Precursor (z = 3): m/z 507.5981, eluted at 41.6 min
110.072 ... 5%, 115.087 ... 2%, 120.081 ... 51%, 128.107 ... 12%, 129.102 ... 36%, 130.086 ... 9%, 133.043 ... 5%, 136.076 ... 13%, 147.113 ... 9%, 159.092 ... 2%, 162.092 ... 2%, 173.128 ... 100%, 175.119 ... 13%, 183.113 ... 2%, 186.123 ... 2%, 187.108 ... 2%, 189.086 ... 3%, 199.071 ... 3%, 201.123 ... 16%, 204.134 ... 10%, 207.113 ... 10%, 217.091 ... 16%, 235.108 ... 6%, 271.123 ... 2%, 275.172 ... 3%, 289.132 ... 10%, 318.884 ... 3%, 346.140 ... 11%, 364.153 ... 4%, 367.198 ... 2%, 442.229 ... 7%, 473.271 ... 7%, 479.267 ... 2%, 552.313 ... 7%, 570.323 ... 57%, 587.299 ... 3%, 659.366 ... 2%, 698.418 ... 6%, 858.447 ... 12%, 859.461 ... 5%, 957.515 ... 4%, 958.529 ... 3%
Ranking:
1) TVFSEVC[Carbamidomethyl]KPPTAGK (0.99)
Elemental formula: C67H109N17O21S; Precursor error: +1.3 ppm; Explained intensity: 81%; Bonds covered: 10 of 13; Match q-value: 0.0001; Order not fixed by the main ion series: T1-V2, S4-E5, P10-T11
Ion assignments:
110.072 ... 5% "?", 115.087 ... 2% "?", 120.081 ... 51% "immonium F", 128.107 ... 12% "?", 129.102 ... 36% "y1-H2O", 130.086 ... 9% "y1-NH3", 133.043 ... 5% "immonium C(cam)", 136.076 ... 13% "?", 147.113 ... 9% "y1", 159.092 ... 2% "?", 162.092 ... 2% "?", 173.128 ... 100% "a2", 175.119 ... 13% "?", 183.113 ... 2% "b2-H2O", 186.123 ... 2% "y2-H2O", 187.108 ... 2% "y2-NH3", 189.086 ... 3% "?", 199.071 ... 3% "?", 201.123 ... 16% "b2", 204.134 ... 10% "y2", 207.113 ... 10% "int. FS-CO", 217.091 ... 16% "?", 235.108 ... 6% "int. FS", 271.123 ... 2% "?", 275.172 ... 3% "y3", 289.132 ... 10% "int. C[Carbamidomethyl]K", 318.884 ... 3% "?", 346.140 ... 11% "int. FSE-H2O", 364.153 ... 4% "int. FSE", 367.198 ... 2% "int. PPTA", 442.229 ... 7% "?", 473.271 ... 7% "y5", 479.267 ... 2% "y9^2", 552.313 ... 7% "y6-H2O", 570.323 ... 57% "y6", 587.299 ... 3% "y11^2", 659.366 ... 2% "?", 698.418 ... 6% "y7", 858.447 ... 12% "y8", 859.461 ... 5% "?", 957.515 ... 4% "y9", 958.529 ... 3% "?"

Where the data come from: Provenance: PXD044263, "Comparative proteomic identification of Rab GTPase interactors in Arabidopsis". The sample was prepared from Arabidopsis thaliana. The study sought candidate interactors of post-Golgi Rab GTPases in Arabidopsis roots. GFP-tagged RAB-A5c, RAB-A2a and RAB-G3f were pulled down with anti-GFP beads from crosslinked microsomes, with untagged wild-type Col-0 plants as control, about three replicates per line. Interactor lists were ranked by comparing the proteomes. Experimental condition: strain: Col-0; material: roots; treatment: naphthyl acetic acid; dose: 5 µM; time: 3 days after treatment (17 days growth); medium: 0.3x Murashige and Skoog, 1% sucrose, liquid; extract: anti-GFP co-immunoprecipitation of crosslinked microsomes. Cleavage enzyme: trypsin. The instrument in this experiment was Q Exactive.